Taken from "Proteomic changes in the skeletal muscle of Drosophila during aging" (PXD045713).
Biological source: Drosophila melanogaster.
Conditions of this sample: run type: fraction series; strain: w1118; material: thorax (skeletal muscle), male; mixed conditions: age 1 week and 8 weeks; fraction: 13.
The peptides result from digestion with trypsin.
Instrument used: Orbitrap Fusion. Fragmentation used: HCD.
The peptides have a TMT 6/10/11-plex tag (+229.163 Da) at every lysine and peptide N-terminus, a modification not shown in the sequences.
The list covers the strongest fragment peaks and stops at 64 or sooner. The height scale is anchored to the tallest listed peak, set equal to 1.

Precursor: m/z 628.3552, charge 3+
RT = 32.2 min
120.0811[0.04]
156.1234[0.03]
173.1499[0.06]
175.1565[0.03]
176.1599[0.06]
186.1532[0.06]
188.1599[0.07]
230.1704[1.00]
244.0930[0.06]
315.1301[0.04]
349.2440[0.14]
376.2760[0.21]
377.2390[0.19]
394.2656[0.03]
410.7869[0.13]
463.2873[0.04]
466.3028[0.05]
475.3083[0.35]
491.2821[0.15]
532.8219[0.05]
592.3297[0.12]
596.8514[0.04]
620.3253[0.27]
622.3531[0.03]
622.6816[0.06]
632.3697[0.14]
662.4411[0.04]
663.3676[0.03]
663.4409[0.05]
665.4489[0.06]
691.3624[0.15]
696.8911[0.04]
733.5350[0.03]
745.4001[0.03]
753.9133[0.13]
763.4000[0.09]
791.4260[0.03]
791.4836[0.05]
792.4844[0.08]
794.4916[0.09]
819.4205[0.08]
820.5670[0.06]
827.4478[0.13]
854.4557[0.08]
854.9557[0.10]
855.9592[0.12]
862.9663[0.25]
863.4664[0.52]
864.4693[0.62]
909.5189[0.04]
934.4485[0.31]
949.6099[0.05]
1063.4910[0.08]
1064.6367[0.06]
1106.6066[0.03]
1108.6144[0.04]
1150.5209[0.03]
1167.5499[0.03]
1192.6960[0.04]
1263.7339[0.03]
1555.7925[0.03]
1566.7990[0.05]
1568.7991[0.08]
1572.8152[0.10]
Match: FNEAQDESKK
P(correct): 99%
Molecular formula: C74[13C]12H138N17[15N]3O26
Matched intensity: 58%
Bond coverage: 9 of 9
Stretches of unproven order: none
Assigned peaks:
- 120.0811: imm F
- 230.1704: intact tag
- 244.0930: internal NE
- 315.1301: internal NEA
- 349.2440: a(1)
- 376.2760: y(1)
- 377.2390: b(1)
- 410.7869: y(3) 2+
- 463.2873: a(2)
- 466.3028: y(4)-H2O 2+
- 475.3083: y(4) 2+
- 491.2821: b(2)
- 532.8219: y(5) 2+
- 592.3297: a(3)
- 596.8514: y(6) 2+
- 620.3253: b(3)
- 622.3531: parent-H2O 3+
- 622.6816: parent-NH3 3+
- 632.3697: y(7) 2+
- 663.3676: a(4)
- 691.3624: b(4)
- 696.8911: y(8) 2+
- 733.5350: y(2)
- 753.9133: y(9) 2+
- 791.4260: a(5)
- 819.4205: b(5)
- 820.5670: y(3)
- 934.4485: b(6)
- 949.6099: y(4)
- 1063.4910: b(7)
- 1064.6367: y(5)
- 1150.5209: b(8)
- 1192.6960: y(6)
- 1263.7339: y(7)